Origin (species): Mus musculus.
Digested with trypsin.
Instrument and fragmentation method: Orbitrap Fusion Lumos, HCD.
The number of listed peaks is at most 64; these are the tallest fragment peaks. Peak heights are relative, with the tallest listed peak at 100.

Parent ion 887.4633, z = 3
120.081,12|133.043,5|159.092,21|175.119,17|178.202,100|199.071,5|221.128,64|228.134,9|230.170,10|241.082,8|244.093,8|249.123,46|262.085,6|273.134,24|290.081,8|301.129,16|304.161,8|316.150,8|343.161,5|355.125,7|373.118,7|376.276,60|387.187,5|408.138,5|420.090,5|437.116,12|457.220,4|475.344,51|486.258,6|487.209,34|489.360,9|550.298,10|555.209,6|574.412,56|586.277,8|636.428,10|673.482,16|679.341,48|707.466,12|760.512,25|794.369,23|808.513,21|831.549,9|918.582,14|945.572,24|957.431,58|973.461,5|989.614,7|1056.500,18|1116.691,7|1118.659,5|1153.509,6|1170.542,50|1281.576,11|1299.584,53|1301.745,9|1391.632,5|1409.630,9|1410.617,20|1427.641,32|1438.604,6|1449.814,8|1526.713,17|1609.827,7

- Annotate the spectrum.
  y1 +K(+229.16) = 376.276; y2 +V = 475.344; y3 +V = 574.412; y4 +V = 673.482; y5 +S = 760.512; y6 +A = 831.549; y7 +S = 918.582; y8 +A = 989.614; y9 +E = 1118.659; b2 +NW = 301.129; b3 +W = 487.209; b4 +V = 586.277; a2 = 273.134; SID internal = 316.150; VEN internal = 343.161; ASID internal = 387.187; imm. W = 159.092; whole tag = 230.170

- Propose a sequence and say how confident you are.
  NWWVASIDVVENEEASASVVVK(+229.16) [0.99]

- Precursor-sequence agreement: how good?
  Error -0.6 ppm vs. calculated m/z 887.4638.

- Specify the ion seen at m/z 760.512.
  Peak at m/z 760.512, assigned y5: the last 5 residues (SVVVK), charge 1+.

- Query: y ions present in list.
  y1, y2, y3, y4, y5, y6, y7, y8 and y9.